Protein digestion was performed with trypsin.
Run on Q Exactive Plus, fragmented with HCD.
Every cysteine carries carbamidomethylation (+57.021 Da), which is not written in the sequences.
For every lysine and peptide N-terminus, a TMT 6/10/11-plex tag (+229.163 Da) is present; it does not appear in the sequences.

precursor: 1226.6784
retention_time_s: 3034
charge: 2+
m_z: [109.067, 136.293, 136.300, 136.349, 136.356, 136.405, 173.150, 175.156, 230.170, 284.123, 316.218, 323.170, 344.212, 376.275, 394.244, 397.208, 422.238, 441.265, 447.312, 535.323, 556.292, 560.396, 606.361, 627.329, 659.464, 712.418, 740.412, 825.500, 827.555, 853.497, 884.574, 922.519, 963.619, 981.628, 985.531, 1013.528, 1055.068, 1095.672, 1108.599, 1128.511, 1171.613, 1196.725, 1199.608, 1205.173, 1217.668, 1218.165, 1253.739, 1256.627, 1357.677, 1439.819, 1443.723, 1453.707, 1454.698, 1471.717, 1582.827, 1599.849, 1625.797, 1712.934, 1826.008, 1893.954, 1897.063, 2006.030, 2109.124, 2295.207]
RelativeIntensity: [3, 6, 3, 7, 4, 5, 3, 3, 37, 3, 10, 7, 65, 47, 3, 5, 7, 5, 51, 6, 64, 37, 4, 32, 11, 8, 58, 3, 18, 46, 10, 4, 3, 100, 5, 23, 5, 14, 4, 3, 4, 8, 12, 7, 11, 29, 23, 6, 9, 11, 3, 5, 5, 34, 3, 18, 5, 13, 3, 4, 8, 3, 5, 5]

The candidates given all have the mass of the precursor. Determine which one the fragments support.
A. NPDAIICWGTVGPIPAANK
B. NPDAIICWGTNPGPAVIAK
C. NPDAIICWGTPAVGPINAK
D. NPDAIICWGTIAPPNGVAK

Choice B (NPDAIICWGTNPGPAVIAK). b and y ions that find a matching peak: 21 for A, 30 for B, 23 for C and 23 for D.

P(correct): 99%
Identified fragments:
tag ion	230.170
PDA internal	284.123
a1	316.218
PGPA internal	323.170
b1	344.212
y1	376.275
PDAI internal	397.208
PGPAV internal	422.238
b2	441.265
y2	447.312
PGPAVI internal	535.323
b3	556.292
y3	560.396
b4	627.329
y4	659.464
a5	712.418
b5	740.412
a6	825.500
y6	827.555
b6	853.497
y7	884.574
y8	981.628
a7	985.531
b7	1013.528
y18 2+	1055.068
y9	1095.672
a8	1171.613
y10	1196.725
b8	1199.608
parent-H2O 2+	1217.668
parent-NH3 2+	1218.165
y11	1253.739
b9	1256.627
b10	1357.677
y12	1439.819
a11	1443.723
b11-H2O	1453.707
b11-NH3	1454.698
b11	1471.717
y13-NH3	1582.827
y13	1599.849
b13	1625.797
y14	1712.934
y15	1826.008
y16	1897.063
b17	2006.030
y18	2109.124